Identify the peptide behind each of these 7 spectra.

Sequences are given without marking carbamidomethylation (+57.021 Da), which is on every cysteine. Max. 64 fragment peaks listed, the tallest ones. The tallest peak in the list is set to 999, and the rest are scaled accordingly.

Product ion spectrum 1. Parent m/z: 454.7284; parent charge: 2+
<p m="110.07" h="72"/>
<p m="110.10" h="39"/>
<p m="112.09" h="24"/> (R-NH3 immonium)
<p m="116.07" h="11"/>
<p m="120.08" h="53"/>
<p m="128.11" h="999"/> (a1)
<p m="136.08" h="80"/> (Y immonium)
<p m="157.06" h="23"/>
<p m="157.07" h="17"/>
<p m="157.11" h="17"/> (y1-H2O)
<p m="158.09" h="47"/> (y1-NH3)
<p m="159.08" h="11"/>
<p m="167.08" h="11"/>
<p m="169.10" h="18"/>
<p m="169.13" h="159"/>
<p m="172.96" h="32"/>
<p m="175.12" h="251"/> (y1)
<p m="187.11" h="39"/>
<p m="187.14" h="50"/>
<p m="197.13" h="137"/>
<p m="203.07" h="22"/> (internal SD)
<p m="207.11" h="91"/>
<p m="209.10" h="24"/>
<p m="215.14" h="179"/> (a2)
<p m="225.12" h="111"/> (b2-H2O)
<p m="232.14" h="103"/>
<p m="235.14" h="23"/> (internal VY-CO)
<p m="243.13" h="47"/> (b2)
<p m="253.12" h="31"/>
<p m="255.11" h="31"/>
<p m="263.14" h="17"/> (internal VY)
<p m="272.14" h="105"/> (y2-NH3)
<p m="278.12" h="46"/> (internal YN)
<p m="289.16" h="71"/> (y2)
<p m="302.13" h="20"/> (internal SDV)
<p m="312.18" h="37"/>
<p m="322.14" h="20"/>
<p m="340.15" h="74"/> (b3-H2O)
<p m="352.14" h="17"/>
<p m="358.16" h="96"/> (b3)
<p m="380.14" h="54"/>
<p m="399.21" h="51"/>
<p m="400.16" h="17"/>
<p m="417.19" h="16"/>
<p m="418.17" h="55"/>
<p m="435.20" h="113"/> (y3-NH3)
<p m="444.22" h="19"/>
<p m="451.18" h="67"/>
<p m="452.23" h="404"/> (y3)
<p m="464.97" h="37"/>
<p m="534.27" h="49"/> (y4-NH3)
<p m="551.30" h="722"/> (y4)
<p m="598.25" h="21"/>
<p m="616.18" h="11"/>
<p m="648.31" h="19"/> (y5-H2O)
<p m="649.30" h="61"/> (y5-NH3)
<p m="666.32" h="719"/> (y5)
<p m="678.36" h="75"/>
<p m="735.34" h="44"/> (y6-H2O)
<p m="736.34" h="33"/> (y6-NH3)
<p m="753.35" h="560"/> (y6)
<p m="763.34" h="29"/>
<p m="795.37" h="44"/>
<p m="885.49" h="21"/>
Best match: (+42.01)-LSDVYNR
ID confidence: confident
Formula: C39H61N11O14 | Backbone bonds with an ion: 6 of 6 | Organism: Homo sapiens | Observed mass: 907.442 Da

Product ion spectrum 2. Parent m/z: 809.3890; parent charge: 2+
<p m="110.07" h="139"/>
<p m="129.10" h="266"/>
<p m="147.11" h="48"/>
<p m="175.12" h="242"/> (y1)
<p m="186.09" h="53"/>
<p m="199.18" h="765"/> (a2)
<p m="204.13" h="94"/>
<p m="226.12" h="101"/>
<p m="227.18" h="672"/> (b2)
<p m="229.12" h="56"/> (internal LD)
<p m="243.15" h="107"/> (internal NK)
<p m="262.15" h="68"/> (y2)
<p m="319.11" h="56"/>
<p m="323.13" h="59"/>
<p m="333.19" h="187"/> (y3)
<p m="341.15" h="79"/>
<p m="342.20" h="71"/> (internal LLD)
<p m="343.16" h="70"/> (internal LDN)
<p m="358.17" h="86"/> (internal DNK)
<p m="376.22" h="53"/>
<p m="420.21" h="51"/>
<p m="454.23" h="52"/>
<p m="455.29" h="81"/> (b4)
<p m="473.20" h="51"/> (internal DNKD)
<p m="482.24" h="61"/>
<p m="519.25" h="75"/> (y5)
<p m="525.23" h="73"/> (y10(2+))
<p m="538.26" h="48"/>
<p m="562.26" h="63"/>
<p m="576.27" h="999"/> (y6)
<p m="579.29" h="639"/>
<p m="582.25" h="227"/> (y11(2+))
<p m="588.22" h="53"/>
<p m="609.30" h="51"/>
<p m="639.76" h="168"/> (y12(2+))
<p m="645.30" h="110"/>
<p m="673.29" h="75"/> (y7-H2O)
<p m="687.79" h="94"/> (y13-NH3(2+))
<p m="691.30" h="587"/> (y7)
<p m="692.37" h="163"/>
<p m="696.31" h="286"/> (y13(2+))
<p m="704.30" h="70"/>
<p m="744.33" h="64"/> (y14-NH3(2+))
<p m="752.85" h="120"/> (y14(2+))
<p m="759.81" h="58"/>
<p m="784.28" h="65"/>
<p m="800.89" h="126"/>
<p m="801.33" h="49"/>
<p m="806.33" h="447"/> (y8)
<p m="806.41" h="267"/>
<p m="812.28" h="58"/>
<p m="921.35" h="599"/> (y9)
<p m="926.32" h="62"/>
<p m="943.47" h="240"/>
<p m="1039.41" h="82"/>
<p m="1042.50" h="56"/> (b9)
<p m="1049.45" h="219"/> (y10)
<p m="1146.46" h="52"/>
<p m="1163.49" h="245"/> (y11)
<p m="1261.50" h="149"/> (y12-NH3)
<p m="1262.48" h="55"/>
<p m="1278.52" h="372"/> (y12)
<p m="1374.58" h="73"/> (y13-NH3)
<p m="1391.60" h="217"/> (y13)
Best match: LLLDNKDDN(+0.98)GGEASR
ID confidence: confident
Formula: C65H108N20O28 | Backbone bonds with an ion: 13 of 14 | Organism: Homo sapiens | Observed mass: 1616.763 Da

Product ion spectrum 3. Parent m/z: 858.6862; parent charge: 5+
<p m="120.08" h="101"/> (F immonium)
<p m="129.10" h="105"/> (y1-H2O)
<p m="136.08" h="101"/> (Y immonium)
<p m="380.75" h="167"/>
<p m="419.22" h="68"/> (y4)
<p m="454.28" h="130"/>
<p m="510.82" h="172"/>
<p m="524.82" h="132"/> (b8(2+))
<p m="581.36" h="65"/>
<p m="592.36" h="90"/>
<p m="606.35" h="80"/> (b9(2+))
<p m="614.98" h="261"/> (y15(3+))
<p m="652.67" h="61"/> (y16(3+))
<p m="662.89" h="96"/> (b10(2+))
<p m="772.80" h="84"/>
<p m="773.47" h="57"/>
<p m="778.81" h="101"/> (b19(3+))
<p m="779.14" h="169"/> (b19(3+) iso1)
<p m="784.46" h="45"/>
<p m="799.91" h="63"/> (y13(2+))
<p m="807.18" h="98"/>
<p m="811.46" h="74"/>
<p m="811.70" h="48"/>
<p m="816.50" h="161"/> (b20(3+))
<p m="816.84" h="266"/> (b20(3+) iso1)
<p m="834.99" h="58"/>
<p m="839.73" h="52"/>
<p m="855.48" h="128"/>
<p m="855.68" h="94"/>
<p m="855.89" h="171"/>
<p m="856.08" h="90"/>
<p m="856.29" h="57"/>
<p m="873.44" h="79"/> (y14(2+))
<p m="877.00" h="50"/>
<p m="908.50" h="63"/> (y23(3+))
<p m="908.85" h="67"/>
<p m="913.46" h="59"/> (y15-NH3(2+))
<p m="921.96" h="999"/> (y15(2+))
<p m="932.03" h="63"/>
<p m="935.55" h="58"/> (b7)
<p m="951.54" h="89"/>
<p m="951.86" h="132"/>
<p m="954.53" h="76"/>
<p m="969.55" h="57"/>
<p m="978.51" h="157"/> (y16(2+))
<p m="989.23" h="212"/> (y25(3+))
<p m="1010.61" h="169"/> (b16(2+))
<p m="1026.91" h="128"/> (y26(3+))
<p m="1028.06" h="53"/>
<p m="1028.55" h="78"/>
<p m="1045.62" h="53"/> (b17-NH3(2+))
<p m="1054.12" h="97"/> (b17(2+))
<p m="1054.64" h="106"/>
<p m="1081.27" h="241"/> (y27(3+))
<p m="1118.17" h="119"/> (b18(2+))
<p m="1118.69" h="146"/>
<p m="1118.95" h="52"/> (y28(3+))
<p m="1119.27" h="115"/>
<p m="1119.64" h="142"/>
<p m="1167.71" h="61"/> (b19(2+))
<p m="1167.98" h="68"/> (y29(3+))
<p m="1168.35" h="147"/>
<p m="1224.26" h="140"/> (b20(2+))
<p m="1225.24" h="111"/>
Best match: RLKNLYFLYLIELRALSKVLPFFERPDFQLFTGNK
ID confidence: fairly confident
Formula: C207H318N50O49 | Backbone bonds with an ion: 14 of 34 | Organism: Homo sapiens | Observed mass: 4288.395 Da

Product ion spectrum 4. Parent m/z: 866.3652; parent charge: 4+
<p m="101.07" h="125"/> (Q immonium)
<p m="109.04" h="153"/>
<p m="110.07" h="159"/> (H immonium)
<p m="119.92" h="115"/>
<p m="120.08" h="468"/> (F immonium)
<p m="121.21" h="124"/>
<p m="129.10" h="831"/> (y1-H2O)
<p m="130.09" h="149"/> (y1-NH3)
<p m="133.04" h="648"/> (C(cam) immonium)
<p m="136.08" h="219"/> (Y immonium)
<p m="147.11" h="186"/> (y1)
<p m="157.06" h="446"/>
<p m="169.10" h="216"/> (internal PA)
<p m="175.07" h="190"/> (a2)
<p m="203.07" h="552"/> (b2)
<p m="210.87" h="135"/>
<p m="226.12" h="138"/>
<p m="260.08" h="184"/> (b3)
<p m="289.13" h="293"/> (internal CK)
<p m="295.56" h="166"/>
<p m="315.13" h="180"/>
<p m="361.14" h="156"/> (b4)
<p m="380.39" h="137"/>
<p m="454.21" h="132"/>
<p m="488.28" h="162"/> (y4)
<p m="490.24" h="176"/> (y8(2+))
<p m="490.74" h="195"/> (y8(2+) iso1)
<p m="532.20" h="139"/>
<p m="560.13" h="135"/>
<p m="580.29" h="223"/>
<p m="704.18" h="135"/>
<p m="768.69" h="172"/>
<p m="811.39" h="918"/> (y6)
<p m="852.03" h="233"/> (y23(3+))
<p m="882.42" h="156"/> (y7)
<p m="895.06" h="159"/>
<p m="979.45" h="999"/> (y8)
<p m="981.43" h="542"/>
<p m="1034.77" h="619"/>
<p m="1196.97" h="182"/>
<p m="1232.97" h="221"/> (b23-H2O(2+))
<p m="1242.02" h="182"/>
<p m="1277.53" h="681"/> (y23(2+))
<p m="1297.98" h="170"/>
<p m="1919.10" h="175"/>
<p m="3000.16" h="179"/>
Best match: SDGTCVCKPGFGGPNCEHGAFSCPACYNQVK as its M+1 isotope
ID confidence: fairly confident
Formula: C143H213N43O48S5 | Backbone bonds with an ion: 9 of 30 | Organism: Homo sapiens | Observed mass: 3461.432 Da (M+1 peak)

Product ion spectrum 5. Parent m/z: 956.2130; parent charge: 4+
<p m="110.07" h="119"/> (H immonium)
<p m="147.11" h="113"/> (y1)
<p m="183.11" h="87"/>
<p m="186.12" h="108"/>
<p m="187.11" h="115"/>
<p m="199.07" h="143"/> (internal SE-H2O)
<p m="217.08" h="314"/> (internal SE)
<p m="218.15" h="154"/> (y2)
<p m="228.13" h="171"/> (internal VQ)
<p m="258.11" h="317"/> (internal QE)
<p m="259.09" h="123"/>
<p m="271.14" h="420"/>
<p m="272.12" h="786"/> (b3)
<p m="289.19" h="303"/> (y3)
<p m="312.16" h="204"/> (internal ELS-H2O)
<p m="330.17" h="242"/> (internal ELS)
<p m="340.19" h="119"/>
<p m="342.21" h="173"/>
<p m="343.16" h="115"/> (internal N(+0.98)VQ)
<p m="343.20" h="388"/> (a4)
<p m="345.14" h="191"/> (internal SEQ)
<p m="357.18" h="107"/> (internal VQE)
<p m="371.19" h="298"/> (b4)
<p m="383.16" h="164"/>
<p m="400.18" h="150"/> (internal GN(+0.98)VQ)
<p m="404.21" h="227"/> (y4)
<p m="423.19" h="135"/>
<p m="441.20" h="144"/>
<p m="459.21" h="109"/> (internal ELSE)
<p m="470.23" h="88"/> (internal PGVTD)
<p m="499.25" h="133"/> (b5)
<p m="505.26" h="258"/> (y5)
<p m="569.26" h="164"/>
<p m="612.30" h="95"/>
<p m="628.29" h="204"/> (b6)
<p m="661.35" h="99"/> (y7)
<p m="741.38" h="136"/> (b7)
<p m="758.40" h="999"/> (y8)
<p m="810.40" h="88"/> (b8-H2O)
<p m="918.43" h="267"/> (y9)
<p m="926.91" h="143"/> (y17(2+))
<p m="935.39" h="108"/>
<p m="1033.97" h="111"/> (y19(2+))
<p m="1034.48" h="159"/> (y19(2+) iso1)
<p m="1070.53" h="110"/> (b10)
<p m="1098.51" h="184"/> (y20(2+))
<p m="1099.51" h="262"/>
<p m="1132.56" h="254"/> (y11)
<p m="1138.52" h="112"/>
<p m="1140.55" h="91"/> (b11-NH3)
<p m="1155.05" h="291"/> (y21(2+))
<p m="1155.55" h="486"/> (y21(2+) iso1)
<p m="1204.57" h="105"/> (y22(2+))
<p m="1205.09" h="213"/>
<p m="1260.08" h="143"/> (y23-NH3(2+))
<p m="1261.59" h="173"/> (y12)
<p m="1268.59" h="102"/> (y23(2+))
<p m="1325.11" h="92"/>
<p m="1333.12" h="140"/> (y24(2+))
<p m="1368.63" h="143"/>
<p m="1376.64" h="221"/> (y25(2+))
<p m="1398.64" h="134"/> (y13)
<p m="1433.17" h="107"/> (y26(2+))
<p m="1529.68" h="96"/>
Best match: VGN(+0.98)VQELSELSEQVLETLHDAMHETLCPGVTDAAK
ID confidence: fairly confident
Formula: C161H261N43O60S2 | Backbone bonds with an ion: 25 of 34 | Organism: Homo sapiens | Observed mass: 3820.823 Da

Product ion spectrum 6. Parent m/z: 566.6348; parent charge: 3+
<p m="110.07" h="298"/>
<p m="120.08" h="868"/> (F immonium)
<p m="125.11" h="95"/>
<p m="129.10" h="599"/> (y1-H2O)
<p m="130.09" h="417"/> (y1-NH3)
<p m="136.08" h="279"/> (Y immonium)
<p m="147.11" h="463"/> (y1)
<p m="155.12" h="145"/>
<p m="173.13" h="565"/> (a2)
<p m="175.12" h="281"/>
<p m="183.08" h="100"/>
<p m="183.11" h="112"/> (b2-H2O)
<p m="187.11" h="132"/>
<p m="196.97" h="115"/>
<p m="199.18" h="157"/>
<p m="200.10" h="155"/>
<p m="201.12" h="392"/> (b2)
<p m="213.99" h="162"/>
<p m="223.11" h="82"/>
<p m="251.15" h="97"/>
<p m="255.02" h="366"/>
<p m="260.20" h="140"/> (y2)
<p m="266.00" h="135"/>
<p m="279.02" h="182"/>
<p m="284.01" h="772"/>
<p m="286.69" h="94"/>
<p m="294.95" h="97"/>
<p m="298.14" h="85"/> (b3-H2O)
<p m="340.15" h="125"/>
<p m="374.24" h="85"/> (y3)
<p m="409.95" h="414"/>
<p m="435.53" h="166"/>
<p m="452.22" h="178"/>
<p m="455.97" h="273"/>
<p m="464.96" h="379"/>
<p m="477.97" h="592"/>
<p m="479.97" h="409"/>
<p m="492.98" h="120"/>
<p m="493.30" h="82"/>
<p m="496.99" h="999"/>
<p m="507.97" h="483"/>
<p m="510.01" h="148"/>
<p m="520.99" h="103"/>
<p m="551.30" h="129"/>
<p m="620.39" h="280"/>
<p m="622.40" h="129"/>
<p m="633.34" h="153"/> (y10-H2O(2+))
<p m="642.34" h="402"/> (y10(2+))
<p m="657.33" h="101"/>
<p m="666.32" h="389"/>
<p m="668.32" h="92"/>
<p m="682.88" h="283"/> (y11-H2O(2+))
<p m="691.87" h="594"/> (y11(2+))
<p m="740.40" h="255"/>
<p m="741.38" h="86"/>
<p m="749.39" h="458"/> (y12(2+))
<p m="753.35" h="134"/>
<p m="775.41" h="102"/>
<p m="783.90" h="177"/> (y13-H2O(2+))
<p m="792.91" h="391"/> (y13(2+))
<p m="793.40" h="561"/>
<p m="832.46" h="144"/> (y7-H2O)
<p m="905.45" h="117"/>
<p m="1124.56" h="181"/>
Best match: LSDVYNRSFLENLK
ID confidence: confident
Formula: C76H120N20O24 | Backbone bonds with an ion: 7 of 13 | Organism: Homo sapiens | Observed mass: 1696.883 Da

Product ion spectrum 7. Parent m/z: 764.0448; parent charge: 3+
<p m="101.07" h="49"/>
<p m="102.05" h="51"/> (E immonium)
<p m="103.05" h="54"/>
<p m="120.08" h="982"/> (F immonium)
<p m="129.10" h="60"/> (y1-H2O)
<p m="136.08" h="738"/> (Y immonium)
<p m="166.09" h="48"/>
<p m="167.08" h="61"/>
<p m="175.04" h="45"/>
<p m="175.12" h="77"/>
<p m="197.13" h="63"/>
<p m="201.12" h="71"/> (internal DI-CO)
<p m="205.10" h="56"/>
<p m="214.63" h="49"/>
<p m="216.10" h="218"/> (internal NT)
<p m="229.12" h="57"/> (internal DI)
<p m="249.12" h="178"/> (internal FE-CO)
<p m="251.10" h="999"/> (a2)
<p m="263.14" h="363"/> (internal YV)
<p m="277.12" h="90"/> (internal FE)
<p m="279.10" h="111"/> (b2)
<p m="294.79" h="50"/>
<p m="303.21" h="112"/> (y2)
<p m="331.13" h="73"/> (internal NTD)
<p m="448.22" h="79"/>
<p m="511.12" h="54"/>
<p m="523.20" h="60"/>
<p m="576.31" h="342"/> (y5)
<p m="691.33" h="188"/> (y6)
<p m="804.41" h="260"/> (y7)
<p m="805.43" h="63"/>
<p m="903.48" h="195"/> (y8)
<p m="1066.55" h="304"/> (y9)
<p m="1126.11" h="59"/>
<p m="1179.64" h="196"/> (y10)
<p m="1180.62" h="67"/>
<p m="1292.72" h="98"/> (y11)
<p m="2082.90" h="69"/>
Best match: N(+0.98)YFENTDILIYVIDSADRK
ID confidence: fairly confident
Formula: C103H156N24O35 | Backbone bonds with an ion: 9 of 18 | Organism: Homo sapiens | Observed mass: 2289.113 Da

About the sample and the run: Species of origin: Homo sapiens. The proteins were cleaved with trypsin. Fragmentation | HCD.